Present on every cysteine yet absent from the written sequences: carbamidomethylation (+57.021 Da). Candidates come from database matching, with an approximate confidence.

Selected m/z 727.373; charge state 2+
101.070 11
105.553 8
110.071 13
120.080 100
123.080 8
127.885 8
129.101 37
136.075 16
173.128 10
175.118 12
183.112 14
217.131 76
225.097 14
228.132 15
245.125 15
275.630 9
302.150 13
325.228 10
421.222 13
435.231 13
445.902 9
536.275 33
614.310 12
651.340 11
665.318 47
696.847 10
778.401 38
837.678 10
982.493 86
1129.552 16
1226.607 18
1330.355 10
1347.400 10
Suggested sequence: INPFGFIETPYR
Reliability: secure
Monoisotopic mass: 1452.7402 Da
Matched intensity: 67%
Backbone bonds with an ion: 8 of 11
From protein: DNA-directed RNA polymerase subunit beta (rpoB, Q9L0L0)
Residues: 492-503
Order not fixed by the main ion series: I1-N2, G5-F6, P10-Y11
Peak identities:
101.070 11 none
105.553 8 none
110.071 13 none
120.080 100 imm F
123.080 8 none
127.885 8 none
129.101 37 none
136.075 16 imm Y
173.128 10 none
175.118 12 y(1)
183.112 14 none
217.131 76 int PF-CO
225.097 14 none
228.132 15 b(2)
245.125 15 int PF
275.630 9 none
302.150 13 none
325.228 10 none
421.222 13 none
435.231 13 y(3)
445.902 9 none
536.275 33 y(4)
614.310 12 none
651.340 11 none
665.318 47 y(5)
696.847 10 none
778.401 38 y(6)
837.678 10 none
982.493 86 y(8)
1129.552 16 y(9)
1226.607 18 y(10)
1330.355 10 none
1347.400 10 none

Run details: organism=Streptomyces coelicolor A3(2). Experimental condition: strain: A3(2); material: 70S ribosome fraction; genotype: wblC deletion mutant; treatment: tetracycline; dose: 0.25 µg/ml; time: 2 h. Proteins were proteolysed with trypsin. The spectra come from Q Exactive, and fragmentation was by HCD.